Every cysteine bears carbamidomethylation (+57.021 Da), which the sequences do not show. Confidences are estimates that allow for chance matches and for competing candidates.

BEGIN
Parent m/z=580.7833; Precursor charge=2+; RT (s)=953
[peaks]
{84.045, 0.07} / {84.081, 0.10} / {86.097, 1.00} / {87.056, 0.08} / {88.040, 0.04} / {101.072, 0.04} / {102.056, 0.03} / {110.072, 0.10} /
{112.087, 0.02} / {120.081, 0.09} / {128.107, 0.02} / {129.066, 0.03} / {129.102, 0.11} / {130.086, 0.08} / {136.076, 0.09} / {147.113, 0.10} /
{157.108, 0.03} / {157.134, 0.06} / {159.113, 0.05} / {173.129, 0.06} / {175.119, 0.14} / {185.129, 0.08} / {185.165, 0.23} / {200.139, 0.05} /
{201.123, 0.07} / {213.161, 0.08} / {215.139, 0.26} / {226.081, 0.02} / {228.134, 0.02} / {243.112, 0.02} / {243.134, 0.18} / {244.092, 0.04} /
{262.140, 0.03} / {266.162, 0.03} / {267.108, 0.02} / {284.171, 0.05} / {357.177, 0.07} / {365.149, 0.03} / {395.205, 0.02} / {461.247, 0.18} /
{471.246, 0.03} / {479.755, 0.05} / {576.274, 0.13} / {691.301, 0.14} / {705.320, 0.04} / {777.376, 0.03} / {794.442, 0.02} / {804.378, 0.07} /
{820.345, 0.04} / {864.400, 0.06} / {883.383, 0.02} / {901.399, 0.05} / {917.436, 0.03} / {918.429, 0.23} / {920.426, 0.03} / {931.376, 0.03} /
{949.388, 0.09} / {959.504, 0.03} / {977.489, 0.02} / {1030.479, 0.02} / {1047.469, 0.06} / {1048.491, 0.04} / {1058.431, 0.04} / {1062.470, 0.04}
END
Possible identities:
1. IENLDDGTQR, 99%
Modifications: none
Chemical formula: C46H77N15O20
Calculated mass: 1159.5469 Da
Intensity explained: 57%
Observed mass: 1159.552 Da
Fragment assignments: 175.119 [y1], 461.247 [y4], 576.274 [y5], 691.301 [y6], 804.378 [y7], 918.429 [y8], 1047.469 [y9], 243.134 [b2], 357.177 [b3], 157.108 [y1-H2O], 901.399 [y8-NH3], 215.139 [a2], 200.139 [internal-NL-CO], 226.081 [internal-EN-H2O], 228.134 [internal-NL], 244.092 [internal-EN], 84.045 [imm(E-H2O)], 86.097 [imm(L/I)], 87.056 [imm(N)], 88.040 [imm(D)], 101.072 [imm(Q)], 102.056 [imm(E)], 112.087 [imm(R-NH3)]

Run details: For digestion, trypsin was used. Precursors were fragmented using HCD.